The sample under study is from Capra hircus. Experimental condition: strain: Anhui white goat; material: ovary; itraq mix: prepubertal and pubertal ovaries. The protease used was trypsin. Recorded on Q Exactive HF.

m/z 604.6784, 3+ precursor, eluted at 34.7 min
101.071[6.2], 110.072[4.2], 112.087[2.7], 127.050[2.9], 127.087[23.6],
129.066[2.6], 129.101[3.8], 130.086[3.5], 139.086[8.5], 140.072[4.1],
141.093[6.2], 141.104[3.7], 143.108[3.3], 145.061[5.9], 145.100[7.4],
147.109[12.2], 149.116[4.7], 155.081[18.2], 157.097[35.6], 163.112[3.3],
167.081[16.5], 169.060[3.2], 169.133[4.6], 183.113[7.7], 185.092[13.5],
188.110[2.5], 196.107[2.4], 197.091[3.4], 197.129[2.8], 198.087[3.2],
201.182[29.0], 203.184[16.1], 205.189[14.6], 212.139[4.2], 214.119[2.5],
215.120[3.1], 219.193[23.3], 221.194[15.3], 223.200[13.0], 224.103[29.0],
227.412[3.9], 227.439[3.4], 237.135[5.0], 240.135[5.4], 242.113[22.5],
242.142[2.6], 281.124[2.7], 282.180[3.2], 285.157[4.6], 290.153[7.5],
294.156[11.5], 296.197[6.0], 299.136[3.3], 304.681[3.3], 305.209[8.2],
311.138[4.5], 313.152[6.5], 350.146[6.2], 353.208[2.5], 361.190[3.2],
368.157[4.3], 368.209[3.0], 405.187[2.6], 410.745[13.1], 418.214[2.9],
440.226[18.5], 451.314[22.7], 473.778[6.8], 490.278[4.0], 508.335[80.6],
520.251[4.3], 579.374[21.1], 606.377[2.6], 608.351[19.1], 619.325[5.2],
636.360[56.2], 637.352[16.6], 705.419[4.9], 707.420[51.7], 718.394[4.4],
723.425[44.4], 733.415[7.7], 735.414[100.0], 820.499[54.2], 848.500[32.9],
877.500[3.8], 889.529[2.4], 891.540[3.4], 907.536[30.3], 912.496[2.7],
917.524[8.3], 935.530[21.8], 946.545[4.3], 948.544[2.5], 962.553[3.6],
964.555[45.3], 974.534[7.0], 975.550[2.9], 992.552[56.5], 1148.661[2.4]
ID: [Acetyl]-SGPRPVVLSGPSGAGK[iTRAQ8plex] [very high]
Modifications: acetylation on the N-terminus and an iTRAQ 8-plex tag on K16
Calculated monoisotopic mass: 1811.0208 Da
Error: -4.1 ppm
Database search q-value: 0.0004
Observed mass: 1811.013 Da
Residues whose order the peaks leave open: S1-R4, P5-V7, S12-G13
Ions assigned: 101.071 -> internal GA-CO, 112.087 -> immonium R-NH3, 127.050 -> internal SG-H2O, 127.087 -> internal GP-CO, 129.066 -> internal GA, 145.061 -> internal SG, 155.081 -> internal GP, 157.097 -> internal PS-CO, 167.081 -> internal PS-H2O, 169.060 -> b2-H2O, 169.133 -> internal PV-CO, 185.092 -> internal PS, 197.129 -> internal PV, 224.103 -> internal SGP-H2O, 242.113 -> internal SGP, 296.197 -> internal PVV, 299.136 -> internal GPSG, 313.152 -> internal PSGA, 353.208 -> y5-H2O++, 368.209 -> b7++, 410.745 -> y6++, 440.226 -> b4, 451.314 -> y1, 508.335 -> y2, 520.251 -> b5-NH3, 579.374 -> y3, 619.325 -> b6-NH3, 705.419 -> y5-H2O, 707.420 -> a7, 718.394 -> b7-NH3, 723.425 -> y5, 735.414 -> b7, 820.499 -> y6, 848.500 -> b8, 877.500 -> y7, 907.536 -> a9, 917.524 -> b9-H2O, 935.530 -> b9, 946.545 -> y8-H2O, 964.555 -> y8, 974.534 -> b10-H2O, 992.552 -> b10